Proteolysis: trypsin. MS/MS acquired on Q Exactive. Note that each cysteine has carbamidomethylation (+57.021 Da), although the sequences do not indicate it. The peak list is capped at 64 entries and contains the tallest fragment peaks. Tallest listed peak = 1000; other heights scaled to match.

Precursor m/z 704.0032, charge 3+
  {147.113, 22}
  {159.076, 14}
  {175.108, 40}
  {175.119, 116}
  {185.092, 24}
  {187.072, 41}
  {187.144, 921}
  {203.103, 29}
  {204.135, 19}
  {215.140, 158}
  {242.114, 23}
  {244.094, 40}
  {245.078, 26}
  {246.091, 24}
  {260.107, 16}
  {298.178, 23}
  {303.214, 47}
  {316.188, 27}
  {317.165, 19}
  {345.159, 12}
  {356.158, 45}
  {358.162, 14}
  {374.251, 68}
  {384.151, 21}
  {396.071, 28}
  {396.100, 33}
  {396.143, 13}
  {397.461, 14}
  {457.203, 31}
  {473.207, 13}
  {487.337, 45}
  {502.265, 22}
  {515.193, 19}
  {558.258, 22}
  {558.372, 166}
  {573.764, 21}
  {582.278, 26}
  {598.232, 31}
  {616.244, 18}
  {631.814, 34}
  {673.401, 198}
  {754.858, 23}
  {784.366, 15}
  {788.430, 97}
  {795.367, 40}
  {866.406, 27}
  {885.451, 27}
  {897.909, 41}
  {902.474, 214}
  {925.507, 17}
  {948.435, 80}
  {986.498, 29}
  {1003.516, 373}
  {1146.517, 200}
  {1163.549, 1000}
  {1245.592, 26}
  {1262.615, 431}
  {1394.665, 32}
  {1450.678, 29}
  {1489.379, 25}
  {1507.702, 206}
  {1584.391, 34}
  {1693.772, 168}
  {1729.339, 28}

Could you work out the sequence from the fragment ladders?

In neutral form, the 3+ precursor at m/z 704.0032 has a mass of 2108.988 Da.

In the y series, reading runs from the C-terminus and begins at water plus a proton (19.018):
y1 175.119: +156.101 = R
y2 303.214: +128.095 = K
y3 374.251: +71.037 = A
y4 487.337: +113.086 = L/I
y5 558.372: +71.035 = A
y6 673.401: +115.029 = D
y7 788.430: +115.029 = D
y8 902.474: +114.044 = N
y9 1003.516: +101.042 = T
y10 1163.549: +160.033 = C(+57.02)
y11 1262.615: +99.066 = V
y13 1450.678: +188.063 = maybe G + M, or S + T; order not shown
y14 1507.702: +57.024 = G
y(n) 1693.772: +186.070 = maybe W, or A + D, or E + G; order not shown
How far from the last y ion to MH+? 416.22 = a gap that this step does not resolve

Start at 1.007 (a proton) and follow the b series from the N-terminus:
b2 215.140: +214.133 = maybe L/I + T; order not shown
b3 316.188: +101.048 = T

From b 316.188, y 1693.772 and the neutral mass: 101.04 = T

Reading, N- to C-terminus: [214.133 Da]TT[186.070 Da]G[188.063 Da]VCTNDDALAKR (unresolved stretches are given as masses). Each L may be isoleucine.

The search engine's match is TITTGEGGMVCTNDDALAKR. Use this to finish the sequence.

214.133 = TI (calculated 214.132)
186.070 = GE (calculated 186.064)
188.063 = GM (calculated 188.062)
Total: 2108.983 Da calculated, 2108.988 Da from the precursor.

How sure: 0.99
Peak identities:
159.076: internal TG
175.108: internal TT-CO
175.119: y1
185.092: internal TT-H2O
187.072: internal GE
187.144: a2
203.103: internal TT
215.140: b2
244.094: internal GEG
246.091: internal GGM
260.107: internal VC
298.178: b3-H2O
303.214: y2
316.188: b3
345.159: internal GGMV
374.251: y3
487.337: y4
502.265: y9++
558.372: y5
573.764: y10-NH3++
582.278: y10++
631.814: y11++
673.401: y6
788.430: y7
885.451: y8-NH3
897.909: y17++
902.474: y8
948.435: y18++
986.498: y9-NH3
1003.516: y9
1146.517: y10-NH3
1163.549: y10
1245.592: y11-NH3
1262.615: y11
1450.678: y13
1507.702: y14
1693.772: y16